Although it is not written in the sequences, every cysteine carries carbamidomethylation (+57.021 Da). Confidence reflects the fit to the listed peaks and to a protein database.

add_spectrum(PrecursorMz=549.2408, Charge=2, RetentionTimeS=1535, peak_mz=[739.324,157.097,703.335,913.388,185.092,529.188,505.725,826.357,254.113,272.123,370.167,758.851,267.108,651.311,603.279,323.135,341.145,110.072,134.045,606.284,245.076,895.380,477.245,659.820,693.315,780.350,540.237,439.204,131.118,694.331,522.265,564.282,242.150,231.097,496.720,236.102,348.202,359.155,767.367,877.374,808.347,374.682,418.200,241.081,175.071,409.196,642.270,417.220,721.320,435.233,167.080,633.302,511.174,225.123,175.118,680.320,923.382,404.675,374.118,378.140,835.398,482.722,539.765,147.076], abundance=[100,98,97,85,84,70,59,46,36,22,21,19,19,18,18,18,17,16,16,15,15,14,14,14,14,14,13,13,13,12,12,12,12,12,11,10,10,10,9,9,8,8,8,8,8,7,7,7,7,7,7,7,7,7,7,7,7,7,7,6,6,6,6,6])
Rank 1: SPSSPIHEED
Probability: 99%
Close rivals: -
Molecular formula: C45H68N12O20
Intensity explained: 69%
Bonds covered: 8 of 9
Source protein: E3 ubiquitin-protein ligase MGRN1 (MGRN1, O60291)
Peak identities: 110.072: imm H, 134.045: y1, 147.076: SS-CO internal, 157.097: a2, 167.080: b2-H2O, 175.071: SS internal, 185.092: b2, 245.076: y2-H2O, 254.113: b3-H2O, 267.108: HE internal, 272.123: b3, 341.145: b4-H2O, 348.202: PIH internal, 359.155: b4, 370.167: y6(2+), 374.118: y3-H2O, 404.675: y7-H2O(2+), 409.196: b8-H2O(2+), 418.200: b8(2+), 435.233: SPIH internal, 477.245: PIHE internal, 482.722: b9(2+), 496.720: y9-H2O(2+), 505.725: y9(2+), 511.174: y4-H2O, 529.188: y4, 540.237: prec-H2O(2+), 606.284: PIHEE internal, 642.270: y5, 721.320: y6-H2O, 739.324: y6, 808.347: y7-H2O, 826.357: y7, 835.398: b8, 895.380: y8-H2O, 913.388: y8

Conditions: The sample was prepared from Homo sapiens. Fragmentation: HCD.